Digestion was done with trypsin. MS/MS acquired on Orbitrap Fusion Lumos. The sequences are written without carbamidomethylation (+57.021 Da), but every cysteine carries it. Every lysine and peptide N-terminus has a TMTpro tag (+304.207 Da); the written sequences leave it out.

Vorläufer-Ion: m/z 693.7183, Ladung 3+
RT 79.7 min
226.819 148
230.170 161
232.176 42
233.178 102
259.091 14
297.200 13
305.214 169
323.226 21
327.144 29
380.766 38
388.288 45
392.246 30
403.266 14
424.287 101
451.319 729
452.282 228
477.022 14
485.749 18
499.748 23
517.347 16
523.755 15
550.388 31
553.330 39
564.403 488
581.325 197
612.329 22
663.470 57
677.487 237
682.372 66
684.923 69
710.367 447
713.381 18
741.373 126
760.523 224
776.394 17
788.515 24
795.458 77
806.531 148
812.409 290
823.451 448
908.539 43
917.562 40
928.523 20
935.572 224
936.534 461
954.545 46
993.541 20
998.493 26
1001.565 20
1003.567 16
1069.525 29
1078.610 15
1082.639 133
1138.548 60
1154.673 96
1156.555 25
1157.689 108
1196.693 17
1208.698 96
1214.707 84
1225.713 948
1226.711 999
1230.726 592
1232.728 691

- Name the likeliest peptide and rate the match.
  SYGEAWASYPVLK 99%

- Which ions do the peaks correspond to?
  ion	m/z
intact tag	305.214
y4^2	380.766
b1	392.246
y1	451.319
y2	564.403
b3	612.329
y3	663.470
a4	713.381
b4	741.373
y4	760.523
b5	812.409
b6	998.493
b7	1069.525
b8-H2O	1138.548
b8	1156.555

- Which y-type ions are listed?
  y1, y2, y3 and y4.

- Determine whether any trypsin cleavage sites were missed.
  No, none.